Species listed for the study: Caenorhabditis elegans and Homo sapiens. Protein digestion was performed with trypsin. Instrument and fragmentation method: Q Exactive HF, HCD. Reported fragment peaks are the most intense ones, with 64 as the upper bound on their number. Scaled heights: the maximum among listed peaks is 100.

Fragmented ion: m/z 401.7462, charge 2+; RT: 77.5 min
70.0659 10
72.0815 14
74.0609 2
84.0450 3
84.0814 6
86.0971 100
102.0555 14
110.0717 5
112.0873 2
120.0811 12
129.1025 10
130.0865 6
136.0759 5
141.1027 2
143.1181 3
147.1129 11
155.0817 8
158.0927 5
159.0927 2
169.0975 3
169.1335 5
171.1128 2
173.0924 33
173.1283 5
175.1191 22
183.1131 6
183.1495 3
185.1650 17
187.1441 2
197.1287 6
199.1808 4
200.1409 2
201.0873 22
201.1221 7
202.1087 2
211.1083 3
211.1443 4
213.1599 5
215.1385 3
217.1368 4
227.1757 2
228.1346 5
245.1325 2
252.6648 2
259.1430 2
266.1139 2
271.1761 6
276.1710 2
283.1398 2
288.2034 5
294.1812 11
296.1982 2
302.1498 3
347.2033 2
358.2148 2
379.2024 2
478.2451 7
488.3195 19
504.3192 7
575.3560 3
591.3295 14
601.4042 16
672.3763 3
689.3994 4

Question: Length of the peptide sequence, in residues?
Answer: 7 residues long.

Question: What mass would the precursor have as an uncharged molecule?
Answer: Taking the proton mass 1.00728 off the m/z and then multiplying by 2 gives 801.478 Da.

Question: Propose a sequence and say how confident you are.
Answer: LNAPIFK
Confidence: confident, 99%

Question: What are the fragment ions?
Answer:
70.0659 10 immonium P
72.0815 14 none
74.0609 2 none
84.0450 3 none
84.0814 6 immonium K-NH3
86.0971 100 immonium L/I
102.0555 14 none
110.0717 5 none
112.0873 2 none
120.0811 12 immonium F
129.1025 10 y1-H2O
130.0865 6 y1-NH3
136.0759 5 none
141.1027 2 none
143.1181 3 none
147.1129 11 y1
155.0817 8 none
158.0927 5 none
159.0927 2 none
169.0975 3 none
169.1335 5 none
171.1128 2 none
173.0924 33 none
173.1283 5 none
175.1191 22 none
183.1131 6 none
183.1495 3 none
185.1650 17 none
187.1441 2 none
197.1287 6 none
199.1808 4 none
200.1409 2 a2
201.0873 22 none
201.1221 7 none
202.1087 2 none
211.1083 3 b2-NH3
211.1443 4 none
213.1599 5 none
215.1385 3 none
217.1368 4 none
227.1757 2 none
228.1346 5 b2
245.1325 2 none
252.6648 2 y4^2
259.1430 2 none
266.1139 2 none
271.1761 6 a3
276.1710 2 y2-H2O
283.1398 2 internal-NAP
288.2034 5 none
294.1812 11 y2
296.1982 2 none
302.1498 3 none
347.2033 2 none
358.2148 2 internal-PIF
379.2024 2 b4-NH3
478.2451 7 none
488.3195 19 none
504.3192 7 y4
575.3560 3 y5
591.3295 14 none
601.4042 16 none
672.3763 3 y6-NH3
689.3994 4 y6

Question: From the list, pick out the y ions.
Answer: y1, y2, y4, y5 and y6.

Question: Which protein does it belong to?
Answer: phospholipase A2 (ipla-3, G5EGD6, Caenorhabditis elegans), residues 989 to 995.